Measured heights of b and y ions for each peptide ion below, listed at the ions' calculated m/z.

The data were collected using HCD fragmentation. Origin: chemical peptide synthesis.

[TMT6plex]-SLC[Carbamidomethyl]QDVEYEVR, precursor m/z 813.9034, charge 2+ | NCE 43
175.119 92 [y1], 274.187 100 [y2], 317.202 67 [b1],
403.230 7 [y3], 430.286 38 [b2], 566.293 35 [y4],
590.317 26 [b3], 695.336 7 [y5], 718.376 11 [b4],
794.404 42 [y6], 833.402 86 [b5], 909.431 4 [y7],
932.471 12 [b6], 1037.490 3 [y8], 1061.513 20 [b7],
1197.521 4 [y9], 1224.577 2 [b8], 1310.604 2 [y10],
1353.619 1 [b9], 1452.688 2 [b10]

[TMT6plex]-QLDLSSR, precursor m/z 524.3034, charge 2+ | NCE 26
175.119 16 [y1], 262.151 1 [y2], 349.183 1 [y3],
358.229 9 [b1], 462.267 99 [y4], 471.313 4 [b2],
586.340 100 [b3], 690.378 9 [y6], 699.424 10 [b4],
786.456 13 [b5], 873.488 10 [b6]

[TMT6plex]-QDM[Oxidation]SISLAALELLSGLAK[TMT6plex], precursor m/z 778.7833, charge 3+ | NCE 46
358.229 15 [b1], 376.276 100 [y1], 447.313 89 [y2],
473.256 29 [b2], 560.397 23 [y3], 617.418 44 [y4],
620.291 18 [b3], 704.450 67 [y5], 707.323 63 [b4],
820.407 41 [b5], 907.439 73 [b6], 1020.523 17 [b7],
1091.560 37 [b8], 1162.598 23 [b9]

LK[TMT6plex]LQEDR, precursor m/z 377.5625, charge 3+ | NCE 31
175.119 68 [y1], 274.127 3 [y4^2], 290.146 31 [y2],
330.669 4 [y5^2], 419.188 55 [y3], 471.349 100 [b2],
509.298 49 [y6^2], 547.247 66 [y4], 584.433 9 [b3],
660.331 44 [y5]

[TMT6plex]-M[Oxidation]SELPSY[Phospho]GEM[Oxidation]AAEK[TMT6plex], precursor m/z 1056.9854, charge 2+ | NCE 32
376.276 86 [y1], 377.206 37 [b1], 464.238 12 [b2],
505.318 41 [y2], 576.355 31 [y3], 593.280 73 [b3],
647.393 24 [y4], 704.307 8 [y10^2], 706.364 100 [b4],
794.428 8 [y5], 803.417 3 [b5], 980.492 14 [y7],
1133.479 5 [b7], 1223.522 4 [y8], 1319.543 6 [b9],
1407.606 42 [y10], 1520.691 9 [y11]

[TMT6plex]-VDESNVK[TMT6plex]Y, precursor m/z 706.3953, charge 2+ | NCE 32
182.081 8 [y1], 329.239 38 [b1], 444.266 57 [b2],
539.339 47 [y2], 573.308 31 [b3], 615.858 100 [b7^2],
638.407 15 [y3], 660.340 16 [b4], 752.450 18 [y4],
774.383 40 [b5], 839.482 32 [y5], 873.452 48 [b6],
968.525 55 [y6], 1083.552 68 [y7]

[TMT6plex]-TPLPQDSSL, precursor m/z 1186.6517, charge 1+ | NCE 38
219.134 3 [y2], 306.166 1 [y3], 331.218 100 [b1],
421.193 1 [y4], 428.271 10 [b2], 541.355 72 [b3],
549.251 4 [y5], 646.304 55 [y6], 759.388 4 [y7],
766.466 3 [b5], 856.441 5 [y8], 881.493 15 [b6],
968.525 2 [b7], 1055.557 1 [b8]

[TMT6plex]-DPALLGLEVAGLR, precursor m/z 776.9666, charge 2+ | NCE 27
175.119 10 [y1], 345.197 100 [b1], 416.262 2 [y4],
442.250 1 [b2], 513.287 4 [b3], 515.330 11 [y5],
604.872 5 [y12^2], 626.371 8 [b4], 644.373 2 [y6],
739.455 8 [b5], 796.477 3 [b6], 814.478 8 [y8],
909.561 2 [b7], 927.562 4 [y9], 1038.603 4 [b8],
1040.646 2 [y10], 1137.672 2 [b9], 1208.736 23 [y12]

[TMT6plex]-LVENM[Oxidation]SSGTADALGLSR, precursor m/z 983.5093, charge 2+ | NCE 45
175.119 39 [y1], 262.151 11 [y2], 343.254 100 [b1],
375.235 5 [y3], 432.257 11 [y4], 442.323 43 [b2],
545.341 7 [y5], 571.365 37 [b3], 616.378 97 [y6],
685.408 33 [b4], 731.405 5 [y7], 802.442 11 [y8],
960.511 9 [y10], 1047.543 14 [y11], 1134.575 7 [y12]

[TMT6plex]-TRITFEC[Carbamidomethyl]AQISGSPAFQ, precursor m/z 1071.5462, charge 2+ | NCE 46
147.076 100 [y1], 294.145 63 [y2], 331.218 17 [b1],
365.182 2 [y3], 462.235 11 [y4], 487.319 21 [b2],
600.403 3 [b3], 604.818 27 [b8^2], 668.848 52 [b9^2],
701.451 5 [b4], 848.519 5 [b5], 977.562 25 [b6],
1137.592 9 [b7], 1208.630 19 [b8], 1336.688 11 [b9]

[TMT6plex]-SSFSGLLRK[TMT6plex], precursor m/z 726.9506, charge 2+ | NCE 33
317.202 37 [b1], 376.276 100 [y1], 404.234 23 [b2],
451.803 4 [y6^2], 525.337 8 [y7^2], 532.377 7 [y2],
539.316 30 [b8^2], 551.303 18 [b3], 568.853 7 [y8^2],
638.335 13 [b4], 645.461 8 [y3], 695.356 3 [b5],
758.545 4 [y4], 808.440 17 [b6], 815.566 14 [y5],
902.598 17 [y6], 921.524 11 [b7], 1049.667 15 [y7],
1077.625 23 [b8], 1136.699 21 [y8]

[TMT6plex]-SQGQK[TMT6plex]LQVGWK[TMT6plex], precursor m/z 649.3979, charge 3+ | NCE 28
317.202 10 [b1], 376.276 21 [y1], 445.261 9 [b2],
494.303 27 [b5^2], 550.845 44 [b6^2], 562.355 10 [y2],
614.874 100 [b7^2], 619.377 59 [y3], 658.926 13 [y7^2],
664.409 83 [b8^2], 692.919 20 [b9^2], 718.445 26 [y4],
722.956 3 [y8^2], 751.466 18 [y9^2], 785.959 13 [b10^2],
815.496 13 [y10^2], 846.503 12 [y5], 959.588 9 [y6]

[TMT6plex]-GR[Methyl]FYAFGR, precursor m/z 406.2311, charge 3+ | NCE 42
175.119 86 [y1], 229.158 18 [b2^2], 232.140 37 [y2],
287.192 34 [b1], 302.692 12 [b3^2], 379.209 56 [y3],
384.224 21 [b4^2], 419.742 14 [b5^2], 450.246 100 [y4],
613.309 57 [y5], 760.378 37 [y6], 838.477 4 [b5]